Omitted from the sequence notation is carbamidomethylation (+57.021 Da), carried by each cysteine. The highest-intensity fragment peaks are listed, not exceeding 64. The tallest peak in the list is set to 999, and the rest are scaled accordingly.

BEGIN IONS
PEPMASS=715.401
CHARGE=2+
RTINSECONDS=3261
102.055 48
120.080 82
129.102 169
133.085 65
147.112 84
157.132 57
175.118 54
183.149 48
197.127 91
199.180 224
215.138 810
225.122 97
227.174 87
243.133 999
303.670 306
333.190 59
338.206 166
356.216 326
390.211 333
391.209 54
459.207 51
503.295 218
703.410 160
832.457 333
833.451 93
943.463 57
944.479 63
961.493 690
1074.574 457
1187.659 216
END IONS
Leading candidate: ELLIEESLLGWK
Reliability: near certain, 99%
Modified residues: none
Chemical formula: C67H108N14O20
Matched intensity: 85%
Bond coverage: 9 of 11
Peak identities: 147.112 [y1] | 333.190 [y2] | 390.211 [y3] | 503.295 [y4] | 703.410 [y6] | 832.457 [y7] | 961.493 [y8] | 1074.574 [y9] | 1187.659 [y10] | 243.133 [b2] | 356.216 [b3] | 129.102 [y1-H2O] | 225.122 [b2-H2O] | 338.206 [b3-H2O] | 102.055 [a1] | 215.138 [a2] | 199.180 [internal-LL-CO] | 227.174 [internal-LL] | 459.207 [internal-IEES]

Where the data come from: The analysed material came from Burkholderia sp. H5.7(2011). Sample conditions: strain: SRS-46; genome: SAMN08567954; material: cells; treatment: uranyl nitrate; dose: 1000 µM uranium; time: 1 day; medium: 4 M medium with 0.04% yeast extract. Protease: trypsin. Data acquired on Q Exactive.